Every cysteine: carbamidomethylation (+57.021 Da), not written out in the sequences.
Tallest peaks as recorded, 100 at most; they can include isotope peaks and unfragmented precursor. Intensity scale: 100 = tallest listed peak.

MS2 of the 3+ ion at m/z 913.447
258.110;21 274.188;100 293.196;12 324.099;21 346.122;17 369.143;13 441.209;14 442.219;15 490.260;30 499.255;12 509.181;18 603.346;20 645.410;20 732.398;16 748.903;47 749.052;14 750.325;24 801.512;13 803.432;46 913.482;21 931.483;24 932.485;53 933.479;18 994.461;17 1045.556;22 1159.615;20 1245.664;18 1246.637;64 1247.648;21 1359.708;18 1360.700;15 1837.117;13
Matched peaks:
mz,ion
274.188,y2 +VR
490.260,y4 +TD
603.346,y5 +I
732.398,y6 +Q[Deamidated]
803.432,y7 +A
932.485,y8 +E
1045.556,y9 +L
1159.615,y10 +N
1246.637,y11 +S
1359.708,y12 +I
324.099,b2 +YC
509.181,b4 +GQ
750.325,b6 +LQ
994.461,b8 +MI
258.110,QE internal
499.255,IQEQ internal
1247.648,y11 M+1
1360.700,y12 M+1
Sequences that fit:
  YCGQLQMIQEQISNLEAQ[Deamidated]ITDVR | high
Mods: deamidation on Q18
Elemental formula: C115H188N32O41S2
Theoretical neutral mass: 2737.3051 Da
Share of listed intensity explained: 68%
Protein: Keratin, type I cytoskeletal 9 (KRT9, P35527)
Location: 405-427
Organism: Homo sapiens
Neutral mass: 2737.319 Da
Order taken from the database: Y1-C2, G3-Q4, L5-Q6, M7-I8, Q9-Q11, T20-D21, V22-R23

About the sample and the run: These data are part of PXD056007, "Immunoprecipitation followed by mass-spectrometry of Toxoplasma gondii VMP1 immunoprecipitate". Source organism: Toxoplasma gondii RH. The peptides result from digestion with trypsin. Run on Q Exactive HF, fragmented with HCD.